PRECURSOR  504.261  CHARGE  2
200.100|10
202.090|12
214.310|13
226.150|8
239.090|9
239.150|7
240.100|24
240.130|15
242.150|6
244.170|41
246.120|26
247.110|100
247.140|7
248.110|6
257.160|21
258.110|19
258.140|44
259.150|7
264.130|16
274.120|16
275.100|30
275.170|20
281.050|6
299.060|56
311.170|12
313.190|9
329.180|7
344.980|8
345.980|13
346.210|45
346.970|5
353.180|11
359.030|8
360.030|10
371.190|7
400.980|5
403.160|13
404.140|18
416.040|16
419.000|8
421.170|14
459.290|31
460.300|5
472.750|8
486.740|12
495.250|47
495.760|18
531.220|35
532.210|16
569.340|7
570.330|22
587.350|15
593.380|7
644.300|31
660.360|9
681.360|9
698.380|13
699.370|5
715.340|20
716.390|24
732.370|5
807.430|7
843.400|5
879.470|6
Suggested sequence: QYEQLAQK
Assignment confidence: 99%
Mods: none
Intensity explained: 42%
Cleavages seen: 5 of 7
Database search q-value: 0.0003
Protein match: Keratin, type I cytoskeletal 18 (Krt18, Q5BJY9)
Taxon: Rattus norvegicus
Measured neutral mass: 1006.507 Da
Fragment matches: 200.10 AQ internal, 242.15 QL internal, 257.16 y2-18, 264.13 a2, 274.12 b2-18, 275.10 b2-17, 275.17 y2, 329.18 y3-17, 346.21 y3, 353.18 EQL-18 internal, 371.19 EQL internal, 403.16 b3-18, 404.14 b3-17, 421.17 b3, 459.29 y4, 495.25 p-18^2+, 531.22 b4-18, 587.35 y5, 644.30 b5-18, 698.38 y6-18, 699.37 y6-17, 715.34 b6-18, 716.39 y6, 843.40 b7-18

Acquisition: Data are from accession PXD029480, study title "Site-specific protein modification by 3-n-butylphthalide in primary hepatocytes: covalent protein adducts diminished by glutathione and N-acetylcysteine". In terms of species, the sample is from Rattus norvegicus. The study compares the hepatotoxicity of 3-n-butylphthalide and its major metabolites in primary human and rat hepatocytes, and maps covalent protein adducts formed by the reactive metabolite 3-OH-NBP. It also tests whether glutathione or N-acetylcysteine reduces these adducts. The single deposited run appears to be a control sample from rat hepatocytes. Digestion of the proteins employed trypsin. The spectra were recorded on Q Exactive HF-X.